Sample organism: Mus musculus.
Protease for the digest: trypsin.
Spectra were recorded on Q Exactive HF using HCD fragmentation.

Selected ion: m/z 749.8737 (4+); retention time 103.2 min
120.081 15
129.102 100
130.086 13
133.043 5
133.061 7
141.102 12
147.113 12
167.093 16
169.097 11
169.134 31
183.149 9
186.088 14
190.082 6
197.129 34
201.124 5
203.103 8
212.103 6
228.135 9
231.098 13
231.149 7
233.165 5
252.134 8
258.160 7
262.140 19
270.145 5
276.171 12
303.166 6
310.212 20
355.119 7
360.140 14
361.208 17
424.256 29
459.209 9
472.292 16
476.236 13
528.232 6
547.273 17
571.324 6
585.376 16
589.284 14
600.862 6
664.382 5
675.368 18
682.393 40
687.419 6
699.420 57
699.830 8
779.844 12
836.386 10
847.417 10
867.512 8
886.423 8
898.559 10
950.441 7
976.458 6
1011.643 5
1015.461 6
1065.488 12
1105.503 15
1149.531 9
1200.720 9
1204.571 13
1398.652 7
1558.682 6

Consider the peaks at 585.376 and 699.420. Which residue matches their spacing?
The distance between the peaks is 114.044, which fits the residue mass of asparagine (N), 114.043.

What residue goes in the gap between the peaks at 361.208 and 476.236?
gap=115.028; residue=aspartate (D); residue mass=115.027

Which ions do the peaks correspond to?
120.081 -> imm F; 129.102 -> y1-H2O; 130.086 -> y1-NH3; 133.043 -> imm C(cam); 141.102 -> int. PA-CO; 147.113 -> y1; 169.097 -> int. PA; 169.134 -> int. PV-CO; 197.129 -> int. PV; 203.103 -> int. TE-CO; 212.103 -> int. NP; 228.135 -> b4-NH3 2+; 231.098 -> int. TE; 252.134 -> int. PAT-H2O; 258.160 -> b2-H2O; 262.140 -> y2; 270.145 -> int. PAT; 276.171 -> b2; 310.212 -> int. PVL; 355.119 -> int. C[Carbamidomethyl]H[Carbamidomethyl]; 360.140 -> int. TEE; 361.208 -> y3; 424.256 -> int. PVLN; 459.209 -> y4-NH3; 472.292 -> b4; 476.236 -> y4; 528.232 -> int. PATEE; 547.273 -> y5; 585.376 -> b5; 675.368 -> y6; 682.393 -> b6-NH3; 699.420 -> b6; 699.830 -> y12 2+; 779.844 -> y13 2+; 836.386 -> y14 2+; 847.417 -> y8; 867.512 -> b8; 950.441 -> y16 2+; 976.458 -> y9; 1065.488 -> y18 2+; 1105.503 -> y10; 1149.531 -> y20 2+; 1204.571 -> y11; 1398.652 -> y12; 1558.682 -> y13

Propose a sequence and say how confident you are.
1) KFPVLNPATEEVIC[Carbamidomethyl]H[Carbamidomethyl]VEEGDKADVDK, 0.90

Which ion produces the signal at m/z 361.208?
The peak at m/z 361.208 comes from y3, that is, the last 3 residues (VDK), charge 1+.

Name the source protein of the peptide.
Aldehyde dehydrogenase 1A1 (Aldh1a1, P24549), residues 37 to 62; number of other genes with the same peptide: 1.

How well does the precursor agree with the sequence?
The deviation from the calculated m/z of 749.8722 is +2.0 ppm.